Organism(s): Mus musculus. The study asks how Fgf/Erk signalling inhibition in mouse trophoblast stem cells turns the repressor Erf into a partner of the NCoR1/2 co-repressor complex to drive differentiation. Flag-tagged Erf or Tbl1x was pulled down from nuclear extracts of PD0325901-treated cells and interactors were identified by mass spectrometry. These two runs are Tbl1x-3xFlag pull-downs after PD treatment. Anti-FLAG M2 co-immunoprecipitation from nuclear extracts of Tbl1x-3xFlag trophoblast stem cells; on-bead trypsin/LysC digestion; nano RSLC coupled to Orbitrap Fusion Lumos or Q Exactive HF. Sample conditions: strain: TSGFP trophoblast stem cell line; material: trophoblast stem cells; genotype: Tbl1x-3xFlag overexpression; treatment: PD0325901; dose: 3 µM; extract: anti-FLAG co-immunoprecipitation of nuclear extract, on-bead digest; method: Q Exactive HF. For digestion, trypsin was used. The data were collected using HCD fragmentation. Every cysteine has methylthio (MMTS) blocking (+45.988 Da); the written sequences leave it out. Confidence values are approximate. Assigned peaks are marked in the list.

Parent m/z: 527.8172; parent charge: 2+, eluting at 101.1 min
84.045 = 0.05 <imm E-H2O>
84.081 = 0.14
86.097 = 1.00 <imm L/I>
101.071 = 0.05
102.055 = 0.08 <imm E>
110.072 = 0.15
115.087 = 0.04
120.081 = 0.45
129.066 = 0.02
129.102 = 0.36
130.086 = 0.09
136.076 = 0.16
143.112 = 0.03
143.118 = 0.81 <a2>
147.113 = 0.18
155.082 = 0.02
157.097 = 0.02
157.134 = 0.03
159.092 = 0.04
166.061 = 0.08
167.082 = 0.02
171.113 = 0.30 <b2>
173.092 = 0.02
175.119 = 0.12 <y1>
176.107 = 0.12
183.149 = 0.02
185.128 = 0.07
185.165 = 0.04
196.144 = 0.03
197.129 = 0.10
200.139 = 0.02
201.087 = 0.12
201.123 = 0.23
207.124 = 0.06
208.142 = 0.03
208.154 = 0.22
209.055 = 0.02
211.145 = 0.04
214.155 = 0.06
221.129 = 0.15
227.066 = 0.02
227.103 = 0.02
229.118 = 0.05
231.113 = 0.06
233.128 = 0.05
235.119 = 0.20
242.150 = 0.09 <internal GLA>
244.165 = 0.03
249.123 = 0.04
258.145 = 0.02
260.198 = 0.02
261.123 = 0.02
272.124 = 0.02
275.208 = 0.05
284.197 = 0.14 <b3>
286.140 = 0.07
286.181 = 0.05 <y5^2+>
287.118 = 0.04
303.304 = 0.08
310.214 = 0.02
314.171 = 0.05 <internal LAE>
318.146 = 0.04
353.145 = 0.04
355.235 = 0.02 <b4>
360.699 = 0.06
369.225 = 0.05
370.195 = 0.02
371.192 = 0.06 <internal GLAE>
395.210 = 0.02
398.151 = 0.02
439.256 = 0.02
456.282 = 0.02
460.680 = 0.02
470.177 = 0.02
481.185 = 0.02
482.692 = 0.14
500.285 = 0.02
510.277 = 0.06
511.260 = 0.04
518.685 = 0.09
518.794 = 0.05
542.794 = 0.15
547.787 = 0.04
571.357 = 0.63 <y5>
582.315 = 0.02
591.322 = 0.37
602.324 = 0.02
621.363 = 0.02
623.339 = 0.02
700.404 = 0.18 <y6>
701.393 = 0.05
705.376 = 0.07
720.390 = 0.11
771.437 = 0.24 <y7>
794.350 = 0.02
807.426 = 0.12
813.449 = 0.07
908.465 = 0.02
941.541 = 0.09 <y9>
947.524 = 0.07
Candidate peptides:
  LGLAEPSVLR (99%)
Elemental formula: C47H83N13O14
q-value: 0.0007
Protein match: Origin recognition complex subunit 6 (Orc6, Q9WUJ8)
Residues: 13-22